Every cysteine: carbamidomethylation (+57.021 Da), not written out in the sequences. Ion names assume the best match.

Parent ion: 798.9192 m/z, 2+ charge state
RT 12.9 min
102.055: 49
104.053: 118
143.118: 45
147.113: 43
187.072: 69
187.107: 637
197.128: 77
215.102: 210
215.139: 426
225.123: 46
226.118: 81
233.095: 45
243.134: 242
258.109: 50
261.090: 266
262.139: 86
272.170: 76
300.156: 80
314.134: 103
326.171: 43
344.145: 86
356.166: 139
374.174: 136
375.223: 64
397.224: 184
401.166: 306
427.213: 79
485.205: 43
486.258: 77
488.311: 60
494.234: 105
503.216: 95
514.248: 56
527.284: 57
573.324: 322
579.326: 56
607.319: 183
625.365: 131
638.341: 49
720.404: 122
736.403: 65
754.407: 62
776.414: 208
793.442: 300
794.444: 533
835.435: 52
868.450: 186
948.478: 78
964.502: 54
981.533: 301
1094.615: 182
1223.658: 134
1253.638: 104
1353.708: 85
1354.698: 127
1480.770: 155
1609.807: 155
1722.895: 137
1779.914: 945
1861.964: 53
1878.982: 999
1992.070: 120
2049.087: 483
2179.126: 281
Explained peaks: y1 +K (147.113) | y2 +D (262.139) | y3 +L (375.223) | y4 +L (488.311) | y5 +H (625.365) | y6 +E (754.407) | y7 +N (868.450) | y8 +L (981.533) | y9 +I (1094.615) | y10 +E (1223.658) | y11 +M (1354.698) | b2 +EI (243.134) | b3 +M (374.174) | b4 +E (503.216) | y6-H2O (736.403) | y8-NH3 (964.502) | b2-H2O (225.123) | b3-H2O (356.166) | b4-H2O (485.205) | a1 (102.055) | a2 (215.139) | internal-LNEH (494.234) | imm. M (104.053)
Best candidate: EIMEILNEHLLDK [99%]
Chemical formula: C70H117N17O23S | Precursor error: +0.6 ppm | Backbone bonds with an ion: 11 of 12 | Neutral mass: 1595.824 Da | Order not fixed by the main ion series: E1-I2

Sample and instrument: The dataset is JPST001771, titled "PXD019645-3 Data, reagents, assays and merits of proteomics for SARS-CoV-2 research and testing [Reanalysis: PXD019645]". The sample: material: cells. Enzyme used for proteolysis: trypsin. Instrument: Orbitrap Fusion Lumos.